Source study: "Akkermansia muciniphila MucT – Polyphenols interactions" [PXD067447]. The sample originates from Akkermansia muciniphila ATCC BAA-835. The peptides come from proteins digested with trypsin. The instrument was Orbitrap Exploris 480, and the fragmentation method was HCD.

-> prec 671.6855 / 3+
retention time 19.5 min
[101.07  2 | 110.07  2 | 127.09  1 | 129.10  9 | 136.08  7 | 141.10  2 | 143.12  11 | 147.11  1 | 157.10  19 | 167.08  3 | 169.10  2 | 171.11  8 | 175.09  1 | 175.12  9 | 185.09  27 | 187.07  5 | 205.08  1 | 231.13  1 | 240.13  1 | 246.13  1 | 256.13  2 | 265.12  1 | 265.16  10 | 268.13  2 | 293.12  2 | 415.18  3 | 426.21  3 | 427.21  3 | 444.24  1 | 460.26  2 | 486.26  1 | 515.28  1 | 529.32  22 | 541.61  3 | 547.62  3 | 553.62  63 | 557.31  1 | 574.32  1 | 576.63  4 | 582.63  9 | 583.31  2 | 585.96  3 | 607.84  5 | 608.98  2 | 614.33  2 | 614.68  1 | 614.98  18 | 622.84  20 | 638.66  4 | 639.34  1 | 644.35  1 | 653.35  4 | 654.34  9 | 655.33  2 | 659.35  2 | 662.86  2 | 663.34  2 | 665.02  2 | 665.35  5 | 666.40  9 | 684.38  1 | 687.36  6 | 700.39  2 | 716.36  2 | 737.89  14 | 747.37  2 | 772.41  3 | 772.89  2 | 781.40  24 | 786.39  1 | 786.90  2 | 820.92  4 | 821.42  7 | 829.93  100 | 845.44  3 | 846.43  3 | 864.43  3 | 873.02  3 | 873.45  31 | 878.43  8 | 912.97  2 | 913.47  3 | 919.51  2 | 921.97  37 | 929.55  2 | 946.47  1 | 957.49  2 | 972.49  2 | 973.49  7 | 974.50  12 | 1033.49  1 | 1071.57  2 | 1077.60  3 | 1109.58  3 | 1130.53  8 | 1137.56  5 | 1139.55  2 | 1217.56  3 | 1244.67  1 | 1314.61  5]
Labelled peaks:
mz,ion
175.12,y1
529.32,y4
265.16,y4(2+)
644.35,y5
919.51,y7
460.26,y7(2+)
574.32,y9(2+)
1244.67,y10
622.84,y10(2+)
687.36,y11(2+)
737.89,y12(2+)
781.40,y13(2+)
829.93,y14(2+)
873.45,y15(2+)
582.63,y15(3+)
921.97,y16(2+)
614.98,y16(3+)
957.49,y17(2+)
638.66,y17(3+)
171.11,b2
614.33,y10-NH3(2+)
772.89,y13-NH3(2+)
820.92,y14-H2O(2+)
821.42,y14-NH3(2+)
912.97,y16-H2O(2+)
143.12,a2
141.10,int(AP-CO)
157.10,int(PS-CO)
167.08,int(PS-H2O)
169.10,int(AP)
185.09,int(PS)
256.13,int(APS)
415.18,int(PSTE)
716.36,int(PVEKFD)
913.47,y16-H2O(2+) M+1
Call: VAPSPSTEPVEKFDPTRR [firm, 99%]
Mods: none
Elemental formula: C88H141N25O29
Calculated mass: 2012.0327 Da
Precursor mass error: +1.0 ppm
Explained intensity: 61%
From protein: UvrABC system protein B (uvrB, B2ULI9)
Protein positions: 440-457
Organism: Akkermansia muciniphila